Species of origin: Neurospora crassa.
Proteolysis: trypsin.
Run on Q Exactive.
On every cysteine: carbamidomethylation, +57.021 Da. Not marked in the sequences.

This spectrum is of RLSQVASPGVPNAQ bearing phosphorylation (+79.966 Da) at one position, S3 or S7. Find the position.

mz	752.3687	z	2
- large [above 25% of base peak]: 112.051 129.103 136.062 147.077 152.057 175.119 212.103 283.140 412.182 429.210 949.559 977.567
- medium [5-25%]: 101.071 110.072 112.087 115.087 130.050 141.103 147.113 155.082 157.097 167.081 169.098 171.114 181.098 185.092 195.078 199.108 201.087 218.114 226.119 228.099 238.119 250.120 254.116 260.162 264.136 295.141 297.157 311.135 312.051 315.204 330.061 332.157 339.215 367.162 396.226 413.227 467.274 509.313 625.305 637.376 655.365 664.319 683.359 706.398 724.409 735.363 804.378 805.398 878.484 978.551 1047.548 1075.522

It sits on S3: RLS(+79.97)QVASPGVPNAQ. A fit to b(5) at 664.319 and b(6) at 735.363 is obtained with S3 and not with S7.

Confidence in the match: very high, 99%
Annotated peaks: imm Q at 101.071, imm R-NH3 at 112.087, y(1)-NH3 at 130.050, y(1) at 147.077, y(2)-NH3 at 201.087, y(2) at 218.114, int. PNA at 283.140, y(3) at 332.157, b(3)-H3PO4 at 339.215, y(4)-NH3 at 412.182, y(4) at 429.210, b(4)-H3PO4 at 467.274, b(6)-H3PO4 at 637.376, b(5) at 664.319, b(7)-H3PO4 at 724.409, b(6) at 735.363, b(7)-H2O at 804.378, b(9)-H3PO4 at 878.484, b(10) at 1075.522